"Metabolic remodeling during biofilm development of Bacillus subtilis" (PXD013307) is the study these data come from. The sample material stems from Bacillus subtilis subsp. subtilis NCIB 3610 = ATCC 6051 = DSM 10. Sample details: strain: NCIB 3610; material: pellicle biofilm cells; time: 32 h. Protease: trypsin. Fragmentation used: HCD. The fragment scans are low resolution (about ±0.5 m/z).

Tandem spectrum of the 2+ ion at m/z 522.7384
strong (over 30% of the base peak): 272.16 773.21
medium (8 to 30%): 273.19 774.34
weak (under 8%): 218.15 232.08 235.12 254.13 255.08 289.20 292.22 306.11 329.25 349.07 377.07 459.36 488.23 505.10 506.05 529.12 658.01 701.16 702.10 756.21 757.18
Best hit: RGDAEEDPR (near certain)
Modified residues: none | Formula: C40H65N15O18 | Monoisotopic mass: 1043.4632 Da | Cleavages seen: 3 of 8 | Protein: Protein YmaB (ymaB, P50619)
Peak identities: 272.16 [y2]; 329.25 [b3]; 529.12 [b5]; 773.21 [b7]; 255.08 [y2-NH3]; 756.21 [b7-NH3]; 757.18 [b7-NH3 13C]; 774.34 [b7 13C]